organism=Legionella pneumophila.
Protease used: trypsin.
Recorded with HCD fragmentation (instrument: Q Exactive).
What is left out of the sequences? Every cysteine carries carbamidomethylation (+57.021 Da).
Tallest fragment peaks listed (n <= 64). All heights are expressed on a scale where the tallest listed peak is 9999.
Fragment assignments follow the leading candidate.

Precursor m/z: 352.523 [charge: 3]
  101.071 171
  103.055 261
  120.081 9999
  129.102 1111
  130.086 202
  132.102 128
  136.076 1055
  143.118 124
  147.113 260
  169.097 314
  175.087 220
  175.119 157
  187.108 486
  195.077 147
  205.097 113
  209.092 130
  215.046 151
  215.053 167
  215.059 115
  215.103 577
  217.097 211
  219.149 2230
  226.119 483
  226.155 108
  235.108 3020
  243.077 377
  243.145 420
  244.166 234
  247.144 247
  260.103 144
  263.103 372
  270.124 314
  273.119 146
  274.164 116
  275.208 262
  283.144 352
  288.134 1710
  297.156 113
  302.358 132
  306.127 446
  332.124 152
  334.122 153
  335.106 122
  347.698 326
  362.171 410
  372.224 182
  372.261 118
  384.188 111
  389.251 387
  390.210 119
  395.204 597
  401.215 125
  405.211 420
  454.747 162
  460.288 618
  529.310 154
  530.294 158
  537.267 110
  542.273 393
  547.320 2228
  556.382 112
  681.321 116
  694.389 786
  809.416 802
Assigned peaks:
m/z 147.11: y1 +K
m/z 275.21: y2 +K
m/z 389.25: y3 +N
m/z 460.29: y4 +A
m/z 547.32: y5 +S
m/z 274.16: y5++
m/z 694.39: y6 +F
m/z 347.70: y6++
m/z 809.42: y7 +D
m/z 405.21: y7++
m/z 454.75: y8++ +V
m/z 247.14: b2 +FV
m/z 362.17: b3 +D
m/z 129.10: y1-H2O
m/z 130.09: y1-NH3
m/z 372.22: y3-NH3
m/z 529.31: y5-H2O
m/z 530.29: y5-NH3
m/z 219.15: a2
m/z 187.11: int(VD-CO)
m/z 215.10: int(VD)
m/z 217.10: int(FS-H2O)
m/z 235.11: int(FS)
m/z 243.15: int(NK)
m/z 263.10: int(DF)
m/z 273.12: int(SAN)
m/z 401.22: int(SANK)
m/z 120.08: Imm-F
Proposed sequence: FVDFSANKK
How sure: 0.99
PTMs: none; Calculated mass: 1054.5447 Da; Intensity explained: 73%; Backbone bonds with an ion: 8 of 8; Order not shown by the fragments: none